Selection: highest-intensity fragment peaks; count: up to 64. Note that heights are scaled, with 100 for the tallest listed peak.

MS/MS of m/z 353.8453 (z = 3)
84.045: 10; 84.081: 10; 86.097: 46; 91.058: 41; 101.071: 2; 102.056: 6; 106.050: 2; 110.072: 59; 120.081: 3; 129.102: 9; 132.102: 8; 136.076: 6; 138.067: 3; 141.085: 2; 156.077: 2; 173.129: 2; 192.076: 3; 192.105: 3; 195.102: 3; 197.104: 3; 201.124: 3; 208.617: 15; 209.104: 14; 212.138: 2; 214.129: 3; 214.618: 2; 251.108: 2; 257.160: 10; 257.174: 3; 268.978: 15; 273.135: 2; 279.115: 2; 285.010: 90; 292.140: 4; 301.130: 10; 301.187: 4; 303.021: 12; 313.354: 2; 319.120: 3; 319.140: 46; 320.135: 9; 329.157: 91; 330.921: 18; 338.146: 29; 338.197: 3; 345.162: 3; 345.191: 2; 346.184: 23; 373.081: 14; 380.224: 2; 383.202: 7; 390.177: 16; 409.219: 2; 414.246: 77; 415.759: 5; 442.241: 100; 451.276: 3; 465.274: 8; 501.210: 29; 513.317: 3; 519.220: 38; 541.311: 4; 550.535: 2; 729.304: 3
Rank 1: GRDIVEAHY [very high]
Calculated mass: 1058.5145 Da
Precursor mass error: -0.4 ppm
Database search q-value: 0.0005
Protein match: Glutamine synthetase (GLUL, P15104)
Residues: 172-180
Protein's organism: Homo sapiens
Precursor neutral mass: 1058.514 Da
Order taken from the database: G1-R2, H8-Y9
Annotated peaks: 84.045 [imm. E-H2O], 86.097 [imm. L/I], 102.056 [imm. E], 110.072 [imm. H], 136.076 [imm. Y], 156.077 [b3-H2O(2+)], 197.104 [b2-NH3], 209.104 [internal-AH], 214.129 [b2], 251.108 [y4-H2O(2+)], 301.130 [y2-H2O], 319.140 [y2], 320.135 [internal-EAH-H2O], 329.157 [b3], 338.146 [internal-EAH], 390.177 [y3], 414.246 [a4], 442.241 [b4], 501.210 [y4-H2O], 513.317 [a5], 519.220 [y4], 541.311 [b5]

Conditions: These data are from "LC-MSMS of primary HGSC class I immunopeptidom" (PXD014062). Derived from Homo sapiens. Conditions of this sample: material: ovarian tumor tissue; clinical group: high-grade serous ovarian carcinoma; extract: MHC class I immunoprecipitated peptides (W6/32). The analysis was done without digesting the sample with a protease. Instrument used: Q Exactive HF.